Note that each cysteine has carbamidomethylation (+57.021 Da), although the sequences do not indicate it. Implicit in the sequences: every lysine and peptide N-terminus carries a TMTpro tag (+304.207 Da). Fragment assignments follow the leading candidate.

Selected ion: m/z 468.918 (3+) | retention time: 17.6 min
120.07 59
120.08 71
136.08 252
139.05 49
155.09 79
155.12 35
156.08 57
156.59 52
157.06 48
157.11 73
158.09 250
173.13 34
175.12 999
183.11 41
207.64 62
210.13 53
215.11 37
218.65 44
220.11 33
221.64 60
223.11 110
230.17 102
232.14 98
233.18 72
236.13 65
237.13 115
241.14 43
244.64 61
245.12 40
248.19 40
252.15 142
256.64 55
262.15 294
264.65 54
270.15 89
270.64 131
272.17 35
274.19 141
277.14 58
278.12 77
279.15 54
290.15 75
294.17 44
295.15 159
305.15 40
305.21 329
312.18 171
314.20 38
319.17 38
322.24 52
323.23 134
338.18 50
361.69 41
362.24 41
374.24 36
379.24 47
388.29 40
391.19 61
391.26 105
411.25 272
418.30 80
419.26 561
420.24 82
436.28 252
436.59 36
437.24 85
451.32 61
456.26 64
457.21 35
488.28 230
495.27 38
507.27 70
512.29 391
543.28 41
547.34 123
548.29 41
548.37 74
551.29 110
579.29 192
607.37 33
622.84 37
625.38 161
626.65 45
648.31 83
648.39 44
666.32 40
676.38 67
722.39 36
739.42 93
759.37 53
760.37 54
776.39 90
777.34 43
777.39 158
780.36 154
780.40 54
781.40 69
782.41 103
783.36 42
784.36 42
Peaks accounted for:
ion	m/z
y1	175.12
y2	312.18
y2++	156.59
y3	411.25
y4	512.29
y5	625.38
y6	739.42
b1	419.26
b2	579.29
b3	666.32
b4	780.36
y1-H2O	157.11
y1-NH3	158.09
y2-H2O	294.17
y2-NH3	295.15
y4-NH3	495.27
y5-H2O	607.37
y6-NH3	722.39
b3-H2O	648.31
a1	391.26
a2	551.29
int(TVH)	338.18
intact tag	305.21
Potential peptides:
1. NCSNLTVHR (99%)
Mods: only the fixed ones
Formula: C51[13C]7H98N18[15N]2O18S
Monoisotopic mass: 1403.7264 Da
Share of listed intensity explained: 44%
Bonds covered: 8 of 8
Stretches of unproven order: none

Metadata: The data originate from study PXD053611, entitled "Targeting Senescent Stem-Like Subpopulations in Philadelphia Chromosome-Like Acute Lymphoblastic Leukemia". organism=Mus musculus. Conditions of this sample: run type: fraction series; material: leukemia cells from xenograft; health: CRLF2-rearranged Ph-like B-cell acute lymphoblastic leukemia; treatment: ruxolitinib in vivo; extract: TiO2 phosphopeptide enrichment; mixed channels: ruxolitinib 0, 3, 7, 28, 56 days in two xenograft models; fraction: 12. Protein digestion was performed with trypsin. These are HCD spectra acquired on Q Exactive HF.